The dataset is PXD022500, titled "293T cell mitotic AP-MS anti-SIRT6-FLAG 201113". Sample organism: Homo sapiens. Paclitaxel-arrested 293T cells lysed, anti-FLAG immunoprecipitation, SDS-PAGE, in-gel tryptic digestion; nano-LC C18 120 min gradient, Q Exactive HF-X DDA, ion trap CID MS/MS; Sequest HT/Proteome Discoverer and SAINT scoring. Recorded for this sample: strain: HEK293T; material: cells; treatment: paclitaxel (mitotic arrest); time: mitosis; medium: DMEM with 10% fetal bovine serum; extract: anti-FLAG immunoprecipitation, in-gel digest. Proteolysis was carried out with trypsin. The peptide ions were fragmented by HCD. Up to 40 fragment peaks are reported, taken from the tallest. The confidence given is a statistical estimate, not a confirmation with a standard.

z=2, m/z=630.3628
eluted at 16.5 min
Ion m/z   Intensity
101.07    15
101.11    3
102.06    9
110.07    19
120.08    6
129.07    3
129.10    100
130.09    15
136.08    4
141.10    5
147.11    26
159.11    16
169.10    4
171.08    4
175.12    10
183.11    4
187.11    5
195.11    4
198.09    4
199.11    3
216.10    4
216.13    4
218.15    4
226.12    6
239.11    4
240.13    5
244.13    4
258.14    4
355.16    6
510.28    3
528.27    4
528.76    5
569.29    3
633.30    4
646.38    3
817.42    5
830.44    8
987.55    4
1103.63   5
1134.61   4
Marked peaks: 129.10 (a1); 147.11 (y1); 130.09 (y1-NH3); 102.06 (imm. E); 226.12 (b2-H2O); 355.16 (b3-H2O); 240.13 (internal KE-H2O); 1103.63 (y9); 244.13 (b2); 258.14 (internal KE); 216.13 (a2); 101.11 (imm. K); 646.38 (y5)
Peptide: [Carbamidomethyl]-VSELKEELKK
Confidence in the match: 0.40
Other contenders: other 0.60
Neutral mass: 1258.711 Da